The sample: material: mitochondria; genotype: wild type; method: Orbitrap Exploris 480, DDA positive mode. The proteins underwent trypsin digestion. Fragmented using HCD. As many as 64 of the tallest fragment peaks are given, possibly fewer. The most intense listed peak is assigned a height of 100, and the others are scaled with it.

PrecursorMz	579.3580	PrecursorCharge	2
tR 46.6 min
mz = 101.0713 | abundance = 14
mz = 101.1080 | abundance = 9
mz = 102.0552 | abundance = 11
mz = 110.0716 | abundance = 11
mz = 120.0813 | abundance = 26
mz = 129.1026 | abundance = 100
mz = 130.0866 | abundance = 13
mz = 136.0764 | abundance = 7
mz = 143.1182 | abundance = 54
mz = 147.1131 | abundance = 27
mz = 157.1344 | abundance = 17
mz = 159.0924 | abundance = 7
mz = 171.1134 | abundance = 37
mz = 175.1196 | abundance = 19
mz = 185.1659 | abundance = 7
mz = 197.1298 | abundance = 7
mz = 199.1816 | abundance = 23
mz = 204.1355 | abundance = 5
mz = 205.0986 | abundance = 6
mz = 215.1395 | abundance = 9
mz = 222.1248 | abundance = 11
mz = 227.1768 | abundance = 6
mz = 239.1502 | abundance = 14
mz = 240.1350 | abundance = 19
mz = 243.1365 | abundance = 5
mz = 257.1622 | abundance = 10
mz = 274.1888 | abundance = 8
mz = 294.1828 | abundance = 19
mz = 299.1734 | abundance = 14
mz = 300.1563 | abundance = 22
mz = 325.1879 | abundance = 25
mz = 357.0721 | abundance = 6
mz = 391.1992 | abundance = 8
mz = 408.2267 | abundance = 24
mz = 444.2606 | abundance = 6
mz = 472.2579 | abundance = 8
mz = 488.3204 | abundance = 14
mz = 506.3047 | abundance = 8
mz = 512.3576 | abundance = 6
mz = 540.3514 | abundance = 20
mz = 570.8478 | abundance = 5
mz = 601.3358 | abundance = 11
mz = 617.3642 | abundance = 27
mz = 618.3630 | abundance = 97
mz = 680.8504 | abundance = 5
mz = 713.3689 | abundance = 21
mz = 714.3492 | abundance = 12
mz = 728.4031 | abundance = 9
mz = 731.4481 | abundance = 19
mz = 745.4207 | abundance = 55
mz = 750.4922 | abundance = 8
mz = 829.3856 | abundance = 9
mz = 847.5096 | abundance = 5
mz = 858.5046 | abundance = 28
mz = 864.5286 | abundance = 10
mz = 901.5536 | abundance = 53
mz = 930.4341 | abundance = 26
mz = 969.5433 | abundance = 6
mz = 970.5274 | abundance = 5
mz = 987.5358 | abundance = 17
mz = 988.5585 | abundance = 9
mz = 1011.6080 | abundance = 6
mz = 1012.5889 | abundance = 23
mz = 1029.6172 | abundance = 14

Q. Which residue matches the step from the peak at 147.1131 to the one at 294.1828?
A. gap=147.0697; residue=phenylalanine (F); residue mass=147.0684

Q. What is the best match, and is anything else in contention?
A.
#1 KQGLLPLNFK: 0.99

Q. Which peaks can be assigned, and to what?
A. 101.07 Q immonium | 101.11 a1 | 120.08 F immonium | 129.10 y1-H2O | 130.09 y1-NH3 | 147.11 y1 | 239.15 b2-H2O | 240.14 b2-NH3 | 257.16 b2 | 294.18 y2 | 299.17 int. QGL | 325.19 int. PLN | 391.20 y3-NH3 | 408.23 y3 | 472.26 int. PLNF | 506.30 b9^2+ | 512.36 a5 | 540.35 b5 | 570.85 precursor-NH3^2+ | 601.34 y5-NH3 | 618.36 y5 | 731.45 y6 | 750.49 b7 | 847.51 b8-NH3 | 864.53 b8 | 901.55 y8 | 1011.61 b9 | 1012.59 y9-NH3 | 1029.62 y9
Probably co-isolated: GLEIQETLVR, 2+, precursor 579.33. Ions: 171.11 b2 | 175.12 y1 | 274.19 y2 | 300.16 b3 | 488.32 y4 | 617.36 y5 | 745.42 y6 | 858.50 y7